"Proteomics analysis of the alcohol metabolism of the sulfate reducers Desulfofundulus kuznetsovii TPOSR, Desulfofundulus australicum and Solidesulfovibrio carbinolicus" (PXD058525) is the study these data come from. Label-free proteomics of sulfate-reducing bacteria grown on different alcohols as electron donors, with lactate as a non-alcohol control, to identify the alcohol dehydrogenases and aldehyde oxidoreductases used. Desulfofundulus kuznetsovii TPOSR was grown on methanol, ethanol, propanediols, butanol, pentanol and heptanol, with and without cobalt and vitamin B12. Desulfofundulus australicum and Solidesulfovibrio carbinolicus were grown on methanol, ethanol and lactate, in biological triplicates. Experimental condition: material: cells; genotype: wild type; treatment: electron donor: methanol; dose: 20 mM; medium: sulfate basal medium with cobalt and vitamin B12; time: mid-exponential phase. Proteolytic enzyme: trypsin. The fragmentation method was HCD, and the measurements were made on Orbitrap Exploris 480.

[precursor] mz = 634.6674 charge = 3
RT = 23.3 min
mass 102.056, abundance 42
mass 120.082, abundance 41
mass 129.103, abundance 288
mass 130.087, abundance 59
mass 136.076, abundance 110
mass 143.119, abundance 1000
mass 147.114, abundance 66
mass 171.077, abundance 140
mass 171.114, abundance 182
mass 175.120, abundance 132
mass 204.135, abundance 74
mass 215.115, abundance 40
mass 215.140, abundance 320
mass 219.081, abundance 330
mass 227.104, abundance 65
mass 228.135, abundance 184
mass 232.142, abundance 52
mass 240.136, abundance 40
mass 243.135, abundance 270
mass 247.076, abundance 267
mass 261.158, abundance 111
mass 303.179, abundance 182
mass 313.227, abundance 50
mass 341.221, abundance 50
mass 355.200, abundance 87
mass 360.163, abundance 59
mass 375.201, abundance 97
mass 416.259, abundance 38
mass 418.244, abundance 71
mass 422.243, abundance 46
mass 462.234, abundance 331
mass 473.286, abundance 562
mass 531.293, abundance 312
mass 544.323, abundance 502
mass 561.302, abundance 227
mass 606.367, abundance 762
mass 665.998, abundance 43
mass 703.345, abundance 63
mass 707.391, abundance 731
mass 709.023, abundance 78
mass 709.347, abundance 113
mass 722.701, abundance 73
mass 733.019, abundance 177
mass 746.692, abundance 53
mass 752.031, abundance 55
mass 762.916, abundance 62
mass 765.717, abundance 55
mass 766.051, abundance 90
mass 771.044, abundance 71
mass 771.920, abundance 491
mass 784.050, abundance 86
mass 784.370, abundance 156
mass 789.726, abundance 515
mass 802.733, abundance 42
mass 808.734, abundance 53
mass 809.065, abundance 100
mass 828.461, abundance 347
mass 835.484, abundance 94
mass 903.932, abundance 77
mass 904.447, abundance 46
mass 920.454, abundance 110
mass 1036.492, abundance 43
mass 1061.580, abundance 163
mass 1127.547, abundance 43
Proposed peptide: DMLESDPQISRVDIKR
Estimated confidence: 90%
Alternatives: none found
Modified residues: none
Chemical formula: C79H136N24O28S
Calculated monoisotopic mass: 1900.9677 Da
Cleavages seen: 5 of 15
Neutral mass: 1900.980 Da
Peak assignments: 606.37 -> y10++; 707.39 -> y12++; 771.92 -> y13++; 828.46 -> y14++; 219.08 -> a2; 247.08 -> b2; 175.12 -> y1; 762.92 -> y13-H2O++; 360.16 -> b3; 102.06 -> imm E